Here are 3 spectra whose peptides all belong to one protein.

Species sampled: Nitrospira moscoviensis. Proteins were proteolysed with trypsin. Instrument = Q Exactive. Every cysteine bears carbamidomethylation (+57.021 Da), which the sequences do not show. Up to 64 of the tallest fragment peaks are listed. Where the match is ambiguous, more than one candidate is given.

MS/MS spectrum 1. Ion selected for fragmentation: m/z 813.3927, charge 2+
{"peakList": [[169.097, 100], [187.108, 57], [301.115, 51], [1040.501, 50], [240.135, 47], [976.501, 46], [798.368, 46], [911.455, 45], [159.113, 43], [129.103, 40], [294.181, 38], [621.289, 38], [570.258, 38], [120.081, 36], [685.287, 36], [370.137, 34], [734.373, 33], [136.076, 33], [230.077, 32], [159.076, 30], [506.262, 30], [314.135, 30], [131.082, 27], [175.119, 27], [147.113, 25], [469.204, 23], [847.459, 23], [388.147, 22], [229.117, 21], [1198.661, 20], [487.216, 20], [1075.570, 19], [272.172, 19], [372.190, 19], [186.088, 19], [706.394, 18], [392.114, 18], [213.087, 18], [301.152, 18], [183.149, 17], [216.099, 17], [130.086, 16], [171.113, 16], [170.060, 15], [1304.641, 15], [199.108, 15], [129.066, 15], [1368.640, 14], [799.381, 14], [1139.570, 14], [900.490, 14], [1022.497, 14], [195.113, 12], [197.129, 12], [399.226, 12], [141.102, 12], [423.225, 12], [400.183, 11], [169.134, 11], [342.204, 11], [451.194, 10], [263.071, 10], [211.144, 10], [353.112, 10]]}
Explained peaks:
mz,ion
147.113,y1+ +K
294.181,y2+ +F
423.225,y3+ +E
570.258,y4+ +M[+15.9949]
685.287,y5+ +D
798.368,y6+ +I
911.455,y7+ +I
1040.501,y8+ +E
1139.570,y9+ +V
1368.640,y12+ +GGD
187.108,b2+ +VS
372.190,b5+ +AGG
487.216,b6+ +D
129.103,y1-H2O+
130.086,y1-NH3+
506.262,y4-CH4SO+
621.289,y5-CH4SO+
734.373,y6-CH4SO+
847.459,y7-CH4SO+
976.501,y8-CH4SO+
1022.497,y8-H2O+
1075.570,y9-CH4SO+
1304.641,y12-CH4SO+
169.097,b2-H2O+
240.135,b3-H2O+
469.204,b6-H2O+
159.113,a2+
129.066,internal-AG
131.082,internal-SA-CO
159.076,internal-SA
186.088,internal-AGG
216.099,internal-SAG
229.117,internal-VE
230.077,internal-GGD
263.071,internal-DM[+15.9949]
301.115,internal-AGGD
342.204,internal-VEI
392.114,internal-DM[+15.9949]E
120.081,imm. F
Proposed peptides:
1) VSAGGDVEIIDM[+15.9949]EFK - 0.99

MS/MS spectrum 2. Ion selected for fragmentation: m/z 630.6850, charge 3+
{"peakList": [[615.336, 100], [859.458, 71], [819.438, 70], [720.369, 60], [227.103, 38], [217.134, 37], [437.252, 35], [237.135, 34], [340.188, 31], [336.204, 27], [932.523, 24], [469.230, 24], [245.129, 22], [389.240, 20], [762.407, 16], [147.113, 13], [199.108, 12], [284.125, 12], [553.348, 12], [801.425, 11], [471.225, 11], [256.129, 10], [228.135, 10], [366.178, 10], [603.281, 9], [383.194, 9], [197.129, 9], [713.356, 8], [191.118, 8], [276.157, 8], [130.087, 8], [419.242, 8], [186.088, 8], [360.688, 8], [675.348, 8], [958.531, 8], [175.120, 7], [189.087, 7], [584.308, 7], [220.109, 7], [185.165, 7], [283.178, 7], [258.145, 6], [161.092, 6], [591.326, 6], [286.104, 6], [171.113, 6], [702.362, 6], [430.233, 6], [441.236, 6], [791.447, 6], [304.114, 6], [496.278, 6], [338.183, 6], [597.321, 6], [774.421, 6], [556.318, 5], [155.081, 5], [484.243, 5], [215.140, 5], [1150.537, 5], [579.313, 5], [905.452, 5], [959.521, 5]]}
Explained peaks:
mz,ion
147.113,y1+ +K
276.157,y2+ +E
389.240,y3+ +L
615.336,y5+ +PE
762.407,y6+ +F
859.458,y7+ +P
430.233,y7++
958.531,y8+ +V
237.135,b2+ +VH
336.204,b3+ +V
437.252,b4+ +T
591.326,b6+ +PG
720.369,b7+ +E
360.688,b7++
819.438,b8+ +V
932.523,b9+ +L
130.087,y1-NH3+
258.145,y2-H2O+
597.321,y5-H2O+
419.242,b4-H2O+
702.362,b7-H2O+
801.425,b8-H2O+
791.447,a8+
155.081,internal-PG
171.113,internal-TP-CO
197.129,internal-VP
199.108,internal-TP
217.134,internal-PF-CO
227.103,internal-PE
245.129,internal-PF
256.129,internal-TPG
284.125,internal-PGE
338.183,internal-HVT
340.188,internal-PEL
383.194,internal-PGEV
469.230,internal-PELE
471.225,internal-PFPE
496.278,internal-PGEVL
584.308,internal-PFPEL
713.356,internal-PFPELE
Proposed peptides:
1) VHVTPGEVLVPFPELEK - 0.99

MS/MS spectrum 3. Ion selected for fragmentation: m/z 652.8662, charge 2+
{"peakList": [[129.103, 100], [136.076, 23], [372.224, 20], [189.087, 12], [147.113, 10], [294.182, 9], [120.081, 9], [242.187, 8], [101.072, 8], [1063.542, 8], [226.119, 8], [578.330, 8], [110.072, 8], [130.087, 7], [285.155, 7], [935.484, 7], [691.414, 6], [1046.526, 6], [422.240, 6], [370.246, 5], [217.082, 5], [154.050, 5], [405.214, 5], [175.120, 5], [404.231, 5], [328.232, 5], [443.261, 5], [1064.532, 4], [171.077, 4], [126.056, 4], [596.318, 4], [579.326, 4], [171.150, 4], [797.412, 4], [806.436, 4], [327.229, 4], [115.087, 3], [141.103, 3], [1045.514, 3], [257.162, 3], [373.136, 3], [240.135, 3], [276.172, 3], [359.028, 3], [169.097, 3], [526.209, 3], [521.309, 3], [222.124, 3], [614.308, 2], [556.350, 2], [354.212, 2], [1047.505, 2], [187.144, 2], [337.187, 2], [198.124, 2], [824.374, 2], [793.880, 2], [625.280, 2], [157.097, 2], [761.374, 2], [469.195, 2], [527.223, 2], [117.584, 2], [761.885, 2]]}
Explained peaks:
mz,ion
147.113,y1+ +K
294.182,y2+ +F
422.240,y3+ +Q
521.309,y4+ +V
578.330,y5+ +G
691.414,y6+ +I
806.436,y7+ +D
935.484,y8+ +E
1063.542,y9+ +Q
596.318,y10++ +K
242.187,b2+ +IK
370.246,b3+ +Q
129.103,y1-H2O+
130.087,y1-NH3+
276.172,y2-H2O+
404.231,y3-H2O+
405.214,y3-NH3+
285.155,internal-GVQ
373.136,internal-QED
101.072,imm. Q
120.081,imm. F
Proposed peptides:
1) IKQEDIGVQFK - 0.99

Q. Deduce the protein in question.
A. Putative Quinol-cytochrome c reductase, FeS subunit, modulated with PRC-barrel (Modular protein) (NITMOv2_0734, A0A0K2G8A8).

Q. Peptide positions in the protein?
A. VHVTPGEVLVPFPELEK (96-112), IKQEDIGVQFK (164-174), VSAGGDVEIIDMEFK (288-302).

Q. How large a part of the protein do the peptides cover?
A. 43 of its 312 residues (14%).